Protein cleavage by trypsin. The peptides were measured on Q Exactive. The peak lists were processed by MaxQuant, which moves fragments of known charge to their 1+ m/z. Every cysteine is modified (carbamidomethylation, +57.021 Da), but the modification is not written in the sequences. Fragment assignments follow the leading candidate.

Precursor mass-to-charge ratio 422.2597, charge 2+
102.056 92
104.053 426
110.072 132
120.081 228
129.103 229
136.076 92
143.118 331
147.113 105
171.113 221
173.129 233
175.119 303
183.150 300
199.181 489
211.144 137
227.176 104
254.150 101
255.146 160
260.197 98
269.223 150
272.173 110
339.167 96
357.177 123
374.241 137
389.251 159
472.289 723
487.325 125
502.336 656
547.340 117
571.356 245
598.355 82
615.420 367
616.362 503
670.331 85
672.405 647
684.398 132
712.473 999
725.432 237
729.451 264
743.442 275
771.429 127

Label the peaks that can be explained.
y1+: 175.119
y3+: 389.251
y4+: 502.336
y5+: 615.420
y6+: 712.473
imm M: 104.053

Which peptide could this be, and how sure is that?
MPILTIR (95%)
Probable co-eluting peptide: VATVSLPR, charge 2, m/z 421.76; its peaks: b2+ 171.113, y2+ 272.173, y4+ 472.289, y5+ 571.356, y6+ 672.405, y7+ 743.442